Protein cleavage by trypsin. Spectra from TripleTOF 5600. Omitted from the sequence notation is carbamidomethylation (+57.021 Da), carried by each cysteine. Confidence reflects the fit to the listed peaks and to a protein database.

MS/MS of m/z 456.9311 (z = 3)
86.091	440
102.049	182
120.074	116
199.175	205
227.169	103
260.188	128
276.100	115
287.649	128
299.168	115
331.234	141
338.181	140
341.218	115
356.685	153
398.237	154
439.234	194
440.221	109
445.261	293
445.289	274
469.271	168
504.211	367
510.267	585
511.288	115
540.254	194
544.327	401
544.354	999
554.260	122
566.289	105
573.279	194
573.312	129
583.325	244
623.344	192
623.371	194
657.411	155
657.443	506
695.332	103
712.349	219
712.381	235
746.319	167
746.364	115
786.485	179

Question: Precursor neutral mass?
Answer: 1367.771 Da, obtained as 3 × (m/z − 1.00728).

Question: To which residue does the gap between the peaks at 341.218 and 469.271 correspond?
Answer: Delta = 128.053; match: glutamine (Q) (residue mass 128.059).

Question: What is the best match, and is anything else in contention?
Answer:
1) ILNQNELVNALK, very likely

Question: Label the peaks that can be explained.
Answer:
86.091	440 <none>
102.049	182 <none>
120.074	116 <none>
199.175	205 <none>
227.169	103 <none>
260.188	128 <none>
276.100	115 <none>
287.649	128 <none>
299.168	115 <none>
331.234	141 <y(3)>
338.181	140 <none>
341.218	115 <b(3)>
356.685	153 <none>
398.237	154 <int LVNA>
439.234	194 <none>
440.221	109 <none>
445.261	293 <none>
445.289	274 <none>
469.271	168 <b(4)>
504.211	367 <none>
510.267	585 <none>
511.288	115 <none>
540.254	194 <none>
544.327	401 <none>
544.354	999 <y(5)>
554.260	122 <none>
566.289	105 <b(5)-NH3>
573.279	194 <none>
573.312	129 <none>
583.325	244 <b(5)>
623.344	192 <none>
623.371	194 <none>
657.411	155 <none>
657.443	506 <none>
695.332	103 <b(6)-NH3>
712.349	219 <b(6)>
712.381	235 <none>
746.319	167 <none>
746.364	115 <none>
786.485	179 <y(7)>

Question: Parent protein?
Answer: EGF domain-specific O-linked N-acetylglucosamine transferase (EOGT, Q5NDL2), residues 379 to 390.